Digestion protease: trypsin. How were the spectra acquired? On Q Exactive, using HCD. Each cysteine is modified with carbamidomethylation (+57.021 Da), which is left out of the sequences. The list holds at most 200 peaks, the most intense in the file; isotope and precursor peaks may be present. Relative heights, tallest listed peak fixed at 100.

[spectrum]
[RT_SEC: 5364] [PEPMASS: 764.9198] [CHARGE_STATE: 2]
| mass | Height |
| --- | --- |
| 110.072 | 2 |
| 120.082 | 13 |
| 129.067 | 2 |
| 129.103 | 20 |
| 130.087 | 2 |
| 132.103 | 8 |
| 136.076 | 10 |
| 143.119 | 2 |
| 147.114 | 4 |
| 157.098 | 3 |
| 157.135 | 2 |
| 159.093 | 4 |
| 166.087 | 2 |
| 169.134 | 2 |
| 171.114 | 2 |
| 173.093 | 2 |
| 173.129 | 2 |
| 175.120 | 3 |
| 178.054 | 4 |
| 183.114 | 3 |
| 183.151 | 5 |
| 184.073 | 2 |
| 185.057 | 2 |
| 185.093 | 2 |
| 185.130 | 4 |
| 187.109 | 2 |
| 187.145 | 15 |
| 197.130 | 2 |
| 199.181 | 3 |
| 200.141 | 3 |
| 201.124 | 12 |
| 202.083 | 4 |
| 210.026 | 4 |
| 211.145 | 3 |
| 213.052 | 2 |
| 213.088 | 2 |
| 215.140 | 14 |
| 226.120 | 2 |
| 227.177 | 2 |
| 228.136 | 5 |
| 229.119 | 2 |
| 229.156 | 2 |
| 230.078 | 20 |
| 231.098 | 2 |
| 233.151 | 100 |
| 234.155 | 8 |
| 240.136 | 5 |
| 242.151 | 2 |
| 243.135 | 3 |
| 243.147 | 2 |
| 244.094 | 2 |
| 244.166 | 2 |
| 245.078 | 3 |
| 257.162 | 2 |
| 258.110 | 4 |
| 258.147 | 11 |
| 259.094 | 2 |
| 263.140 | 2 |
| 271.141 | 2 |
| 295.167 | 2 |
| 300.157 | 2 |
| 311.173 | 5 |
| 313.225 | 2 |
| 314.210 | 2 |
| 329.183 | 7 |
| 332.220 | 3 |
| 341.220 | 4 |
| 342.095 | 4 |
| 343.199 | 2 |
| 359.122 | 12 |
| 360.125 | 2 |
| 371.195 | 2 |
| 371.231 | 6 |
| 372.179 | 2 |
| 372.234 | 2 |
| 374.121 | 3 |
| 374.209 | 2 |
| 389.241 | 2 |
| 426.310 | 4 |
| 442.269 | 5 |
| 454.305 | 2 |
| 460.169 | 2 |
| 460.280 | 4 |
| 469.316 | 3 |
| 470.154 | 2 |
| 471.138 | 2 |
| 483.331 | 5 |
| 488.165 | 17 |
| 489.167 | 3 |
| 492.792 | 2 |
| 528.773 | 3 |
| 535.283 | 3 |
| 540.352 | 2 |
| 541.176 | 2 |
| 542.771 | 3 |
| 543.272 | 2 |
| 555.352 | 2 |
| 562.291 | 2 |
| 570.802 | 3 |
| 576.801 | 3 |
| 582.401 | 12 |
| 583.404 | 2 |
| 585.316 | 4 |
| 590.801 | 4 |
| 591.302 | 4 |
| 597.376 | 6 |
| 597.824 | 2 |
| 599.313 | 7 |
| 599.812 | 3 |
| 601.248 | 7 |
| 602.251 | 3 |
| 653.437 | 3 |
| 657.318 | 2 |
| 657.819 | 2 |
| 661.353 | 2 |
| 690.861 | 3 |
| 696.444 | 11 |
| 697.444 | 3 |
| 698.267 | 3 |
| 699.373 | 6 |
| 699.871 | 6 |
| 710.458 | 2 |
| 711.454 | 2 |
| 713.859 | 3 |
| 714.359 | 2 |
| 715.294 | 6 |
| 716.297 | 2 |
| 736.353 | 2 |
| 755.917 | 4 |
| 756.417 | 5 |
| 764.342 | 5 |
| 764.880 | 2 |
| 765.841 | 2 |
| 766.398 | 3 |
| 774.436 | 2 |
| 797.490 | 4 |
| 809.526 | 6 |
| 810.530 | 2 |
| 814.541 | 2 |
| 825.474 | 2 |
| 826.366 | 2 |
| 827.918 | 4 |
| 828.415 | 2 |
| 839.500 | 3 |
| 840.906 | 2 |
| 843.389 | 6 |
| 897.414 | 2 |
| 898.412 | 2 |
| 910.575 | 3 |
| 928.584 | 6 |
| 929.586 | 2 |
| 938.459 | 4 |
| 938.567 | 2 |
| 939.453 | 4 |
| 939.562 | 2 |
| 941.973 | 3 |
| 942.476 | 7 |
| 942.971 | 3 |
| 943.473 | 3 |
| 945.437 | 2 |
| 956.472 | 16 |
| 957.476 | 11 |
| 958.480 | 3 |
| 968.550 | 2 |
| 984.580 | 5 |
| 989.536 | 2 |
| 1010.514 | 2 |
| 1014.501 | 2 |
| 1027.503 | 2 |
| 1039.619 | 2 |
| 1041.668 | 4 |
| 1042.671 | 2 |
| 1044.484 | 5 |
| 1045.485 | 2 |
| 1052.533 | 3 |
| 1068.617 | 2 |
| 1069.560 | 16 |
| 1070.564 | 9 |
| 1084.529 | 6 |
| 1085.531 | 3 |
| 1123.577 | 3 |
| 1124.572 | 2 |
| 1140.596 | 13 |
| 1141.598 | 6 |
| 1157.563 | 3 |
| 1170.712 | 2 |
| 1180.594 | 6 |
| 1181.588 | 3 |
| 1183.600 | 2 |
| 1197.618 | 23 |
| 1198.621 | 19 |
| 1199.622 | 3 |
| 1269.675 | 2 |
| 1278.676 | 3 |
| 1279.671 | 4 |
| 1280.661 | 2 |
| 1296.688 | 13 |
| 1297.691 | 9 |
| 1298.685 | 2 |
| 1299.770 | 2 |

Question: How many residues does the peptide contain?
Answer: The peptide has 14 residues.

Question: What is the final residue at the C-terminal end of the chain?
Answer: Leucine or isoleucine (L/I)

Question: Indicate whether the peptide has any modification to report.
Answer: No.

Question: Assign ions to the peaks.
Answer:
- 132.103: y1
- 233.151: y2
- 460.280: y5
- 814.541: y8
- 928.584: y9
- 1041.668: y10
- 1170.712: y11
- 1299.770: y12
- 230.078: b2
- 359.122: b3
- 488.165: b4
- 601.248: b5
- 715.294: b6
- 843.389: b7
- 956.472: b8
- 1069.560: b9
- 535.283: b9^2+
- 1183.600: b11
- 1296.688: b12
- 699.373: b13^2+
- 215.140: y2-H2O
- 442.269: y5-H2O
- 555.352: y6-H2O
- 910.575: y9-H2O
- 213.052: b2-NH3
- 342.095: b3-NH3
- 470.154: b4-H2O
- 471.138: b4-NH3
- 698.267: b6-NH3
- 826.366: b7-NH3
- 938.459: b8-H2O
- 1052.533: b9-NH3
- 1278.676: b12-H2O
- 1279.671: b12-NH3
- 690.861: b13-NH3^2+
- 202.083: a2
- 460.169: a4
- 755.917: prec-H2O^2+
- 143.119: LG-CO internal
- 171.114: LG internal
- 199.181: LL-CO internal
- 200.141: LN-CO internal
- 227.177: LL internal
- 228.136: LN internal
- 231.098: EE-CO internal
- 243.135: EL internal
- 243.147: NK internal
- 245.078: DE internal
- 259.094: EE internal
- 329.183: GGIT internal
- 341.220: LLGG internal
- 372.179: EEL internal
- 374.121: DEE internal
- 469.316: LNKL internal
- 234.155: y2 isotope
- 360.125: b3 isotope
- 489.167: b4 isotope
- 602.251: b5 isotope
- 699.871: b13^2+ isotope
- 716.297: b6 isotope
- 756.417: prec-H2O^2+ isotope
- 929.586: y9 isotope
- 957.476: b8 isotope
- 958.480: b8 2nd isotope
- 1042.671: y10 isotope
- 1070.564: b9 isotope
- 1297.691: b12 isotope
- 1298.685: b12 2nd isotope

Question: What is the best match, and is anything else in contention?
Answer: NDEELNKLLGGITI
Certainty: confident, 99%
Also possible: none close

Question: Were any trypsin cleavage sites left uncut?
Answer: The missed-cleavage count is 1, with no cut after K7.

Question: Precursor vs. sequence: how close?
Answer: The error is +6.9 ppm relative to the theoretical m/z of 764.9145.

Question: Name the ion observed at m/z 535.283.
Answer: For m/z 535.283, the assignment is b9^2+: the first 9 residues (NDEELNKLL), charge 2+.